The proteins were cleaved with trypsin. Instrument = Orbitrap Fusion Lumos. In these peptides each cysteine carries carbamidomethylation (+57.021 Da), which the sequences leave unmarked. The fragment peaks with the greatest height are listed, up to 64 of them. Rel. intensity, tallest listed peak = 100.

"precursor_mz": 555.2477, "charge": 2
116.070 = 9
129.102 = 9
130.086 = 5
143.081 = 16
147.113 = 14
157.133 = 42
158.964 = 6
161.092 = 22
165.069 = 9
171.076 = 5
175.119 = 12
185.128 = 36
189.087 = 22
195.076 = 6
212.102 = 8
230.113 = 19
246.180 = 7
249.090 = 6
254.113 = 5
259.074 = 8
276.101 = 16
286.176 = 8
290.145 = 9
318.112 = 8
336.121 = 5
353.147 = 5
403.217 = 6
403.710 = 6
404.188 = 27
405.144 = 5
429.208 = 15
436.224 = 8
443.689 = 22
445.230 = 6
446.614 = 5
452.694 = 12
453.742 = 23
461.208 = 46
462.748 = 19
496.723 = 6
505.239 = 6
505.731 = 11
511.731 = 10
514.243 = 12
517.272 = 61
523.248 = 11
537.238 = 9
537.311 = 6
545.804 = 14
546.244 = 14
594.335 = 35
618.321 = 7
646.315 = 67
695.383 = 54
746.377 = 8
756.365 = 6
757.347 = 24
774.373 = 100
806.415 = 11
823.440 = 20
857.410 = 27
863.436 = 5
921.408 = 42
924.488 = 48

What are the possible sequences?
STM(ox)QELNS(fo)R
Reliability: strong

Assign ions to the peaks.
  175.119 y1
  290.145 y2
  404.188 y3
  517.272 y4
  646.315 y5
  774.373 y6
  921.408 y7
  461.208 y7²⁺
  511.731 y8²⁺
  189.087 b2
  336.121 b3
  756.365 y6-H2O
  757.347 y6-NH3
  857.410 y7-CH4SO
  429.208 y7-CH4SO²⁺
  452.694 y7-NH3²⁺
  171.076 b2-H2O
  318.112 b3-H2O
  161.092 a2
  523.248 prec-CH4SO²⁺
  546.244 prec-H2O²⁺
  249.090 int(TM(ox))
  276.101 int(M(ox)Q)
  405.144 int(M(ox)QE)

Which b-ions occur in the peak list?
b2 and b3.

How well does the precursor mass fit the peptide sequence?
The m/z should be 555.2482 in theory, so the error is -0.9 ppm.

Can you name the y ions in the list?
y1, y2, y3, y4, y5, y6, y7 and y8.